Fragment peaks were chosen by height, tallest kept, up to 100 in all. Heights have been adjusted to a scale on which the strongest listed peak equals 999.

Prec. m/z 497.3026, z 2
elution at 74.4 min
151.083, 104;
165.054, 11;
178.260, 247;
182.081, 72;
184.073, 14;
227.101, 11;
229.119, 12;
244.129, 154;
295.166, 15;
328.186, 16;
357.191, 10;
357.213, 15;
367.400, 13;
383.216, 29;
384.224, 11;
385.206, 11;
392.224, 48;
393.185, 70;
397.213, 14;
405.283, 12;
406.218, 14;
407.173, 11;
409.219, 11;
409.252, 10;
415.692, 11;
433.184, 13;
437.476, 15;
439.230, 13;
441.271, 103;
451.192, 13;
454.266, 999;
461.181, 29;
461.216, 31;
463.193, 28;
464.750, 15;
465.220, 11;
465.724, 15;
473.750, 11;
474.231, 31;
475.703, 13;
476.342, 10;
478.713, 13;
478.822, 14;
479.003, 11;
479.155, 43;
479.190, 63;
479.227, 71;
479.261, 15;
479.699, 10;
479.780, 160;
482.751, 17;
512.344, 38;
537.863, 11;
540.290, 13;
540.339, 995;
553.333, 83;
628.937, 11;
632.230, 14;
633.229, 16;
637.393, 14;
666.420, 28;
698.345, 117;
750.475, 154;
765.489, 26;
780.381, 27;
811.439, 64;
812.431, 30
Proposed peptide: VEVLVPLPQ (weak) / VEVIVPLPQ (weak)
Precursor neutral mass: 992.591 Da
Matched peaks (first sequence): y4 454.27; b5 540.34; b7 750.48; y2 244.13; b4 441.27; y5 553.33; a5 512.34; y6 666.42; y7 765.49; b3 328.19; y3 357.21; b6 637.39; b2 229.12; y2-NH3 227.10

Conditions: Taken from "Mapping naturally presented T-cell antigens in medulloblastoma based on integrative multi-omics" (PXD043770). This sample is of Homo sapiens origin. The peptides under study were measured in the absence of a protease digestion step. The mass spectrometer used was Orbitrap Fusion Lumos, with CID as the fragmentation method.